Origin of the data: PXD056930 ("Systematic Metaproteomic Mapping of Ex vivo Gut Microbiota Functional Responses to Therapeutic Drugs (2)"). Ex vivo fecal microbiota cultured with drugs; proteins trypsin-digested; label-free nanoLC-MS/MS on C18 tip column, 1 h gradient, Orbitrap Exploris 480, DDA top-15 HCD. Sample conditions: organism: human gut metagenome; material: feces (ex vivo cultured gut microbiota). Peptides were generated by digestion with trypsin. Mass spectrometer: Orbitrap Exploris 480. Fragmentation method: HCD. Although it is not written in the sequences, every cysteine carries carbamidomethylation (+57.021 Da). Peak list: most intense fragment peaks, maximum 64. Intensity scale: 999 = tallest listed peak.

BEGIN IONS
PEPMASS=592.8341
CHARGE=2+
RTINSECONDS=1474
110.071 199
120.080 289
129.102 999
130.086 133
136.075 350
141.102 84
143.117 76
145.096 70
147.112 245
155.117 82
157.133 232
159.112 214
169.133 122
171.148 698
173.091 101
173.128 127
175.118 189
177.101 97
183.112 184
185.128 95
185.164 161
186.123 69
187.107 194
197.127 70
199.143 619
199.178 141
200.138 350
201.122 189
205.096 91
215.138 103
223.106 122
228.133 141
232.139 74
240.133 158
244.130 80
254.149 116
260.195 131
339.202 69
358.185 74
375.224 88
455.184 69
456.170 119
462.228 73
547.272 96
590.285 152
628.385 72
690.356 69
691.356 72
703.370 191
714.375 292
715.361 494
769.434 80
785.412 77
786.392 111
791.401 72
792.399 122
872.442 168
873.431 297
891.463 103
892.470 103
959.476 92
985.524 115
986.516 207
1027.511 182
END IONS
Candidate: VVISAPAGN(deam)DLK (90%)
Modified residues: deamidation on N9; Chemical formula: C52H89N13O18; Theoretical neutral mass: 1183.6449 Da; Mass error: +7.4 ppm; Bond coverage: 8 of 11; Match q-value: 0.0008; Precursor neutral mass: 1183.654 Da; Residues whose order the peaks leave open: P6-A7, G8-N9
Peak identities: 129.102 -> y1-H2O | 130.086 -> y1-NH3 | 147.112 -> y1 | 171.148 -> a2 | 199.143 -> b2 | 240.133 -> int(APA) | 260.195 -> y2 | 358.185 -> y7++ | 375.224 -> y3 | 456.170 -> int(PAGN(deam)D) | 547.272 -> y5 | 715.361 -> y7 | 786.392 -> y8 | 873.431 -> y9 | 986.516 -> y10